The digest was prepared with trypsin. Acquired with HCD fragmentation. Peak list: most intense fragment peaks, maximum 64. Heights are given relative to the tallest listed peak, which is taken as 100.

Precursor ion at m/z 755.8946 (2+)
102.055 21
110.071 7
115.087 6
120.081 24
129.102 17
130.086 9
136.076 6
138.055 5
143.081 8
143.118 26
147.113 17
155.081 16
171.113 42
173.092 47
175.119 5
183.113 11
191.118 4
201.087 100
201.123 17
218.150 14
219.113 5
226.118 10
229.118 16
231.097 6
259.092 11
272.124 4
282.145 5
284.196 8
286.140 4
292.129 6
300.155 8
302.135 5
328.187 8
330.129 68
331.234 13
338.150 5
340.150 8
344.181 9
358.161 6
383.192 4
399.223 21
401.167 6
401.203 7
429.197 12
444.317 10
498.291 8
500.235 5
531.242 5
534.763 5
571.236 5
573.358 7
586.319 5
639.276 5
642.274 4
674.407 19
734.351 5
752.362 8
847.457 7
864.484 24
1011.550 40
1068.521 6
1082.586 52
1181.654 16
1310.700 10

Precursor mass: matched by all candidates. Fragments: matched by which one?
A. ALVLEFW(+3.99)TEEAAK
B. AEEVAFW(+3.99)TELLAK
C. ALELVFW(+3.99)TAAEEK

B.

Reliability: good
Fragment matches:
- 102.055: imm. E
- 120.081: imm. F
- 129.102: y(1)-H2O
- 130.086: y(1)-NH3
- 143.118: internal VA-CO
- 147.113: y(1)
- 171.113: internal VA
- 173.092: a(2)
- 191.118: internal AF-CO
- 201.087: b(2)
- 201.123: y(2)-NH3
- 218.150: y(2)
- 219.113: internal AF
- 229.118: internal EV
- 231.097: internal TE
- 259.092: internal EE
- 282.145: internal EVA-H2O
- 292.129: internal W(+3.99)T
- 300.155: internal EVA
- 302.135: a(3)
- 330.129: b(3)
- 331.234: y(3)
- 338.150: internal FW(+3.99)
- 340.150: internal EEV-H2O
- 344.181: internal TEL
- 358.161: internal EEV
- 401.203: a(4)
- 429.197: b(4)
- 444.317: y(4)
- 500.235: b(5)
- 573.358: y(5)
- 674.407: y(6)
- 847.457: y(7)-NH3
- 864.484: y(7)
- 1011.550: y(8)
- 1082.586: y(9)
- 1181.654: y(10)
- 1310.700: y(11)